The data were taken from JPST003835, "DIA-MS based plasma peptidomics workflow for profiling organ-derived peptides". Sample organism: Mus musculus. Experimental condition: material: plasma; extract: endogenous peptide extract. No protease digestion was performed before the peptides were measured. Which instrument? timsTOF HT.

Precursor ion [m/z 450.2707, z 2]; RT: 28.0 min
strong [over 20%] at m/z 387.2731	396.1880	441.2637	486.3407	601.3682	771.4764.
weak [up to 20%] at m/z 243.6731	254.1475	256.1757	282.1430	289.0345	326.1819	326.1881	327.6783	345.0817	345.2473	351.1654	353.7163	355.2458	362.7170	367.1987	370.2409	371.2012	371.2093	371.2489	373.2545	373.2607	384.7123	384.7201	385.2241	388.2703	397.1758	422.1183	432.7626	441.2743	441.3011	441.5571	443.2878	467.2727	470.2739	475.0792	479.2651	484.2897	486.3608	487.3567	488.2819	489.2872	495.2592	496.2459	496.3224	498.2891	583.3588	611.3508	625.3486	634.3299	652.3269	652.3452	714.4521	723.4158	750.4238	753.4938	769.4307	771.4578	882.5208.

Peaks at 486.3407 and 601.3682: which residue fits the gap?
The interval measures 115.0275 and matches aspartate (D), residue mass 115.0269.

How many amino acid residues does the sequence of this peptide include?
8 amino acid residues.

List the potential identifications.
QGIDVRVL (near certain)

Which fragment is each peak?
y3 (387.2731); y4 (486.3407); y4++ (243.6731); y5 (601.3682); y6 (714.4521); y7 (771.4764); b7++ (384.7201); y3-NH3 (370.2409); y5-H2O (583.3588); b3-NH3 (282.1430); b4-H2O (396.1880); b4-NH3 (397.1758); b5-H2O (495.2592); b5-NH3 (496.2459); b6-NH3 (652.3452); b6-H2O++ (326.1819); b7-H2O (750.4238); precursor-H2O++ (441.2637); int(VR) (256.1757); int(VRV) (355.2458); int(DVR) (371.2012); int(DVRV) (470.2739); int(IDVR) (484.2897)

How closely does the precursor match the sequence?
Compared with the calculated m/z (450.2691), the error amounts to +3.6 ppm.

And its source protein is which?
Mth938 domain-containing protein (Aamdc, Q8R0P4), residues 88 to 95.

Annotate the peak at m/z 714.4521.
Ion: y6. m/z: 714.4521. Corresponds to the last 6 residues (IDVRVL), charge 1+.

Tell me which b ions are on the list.
b7.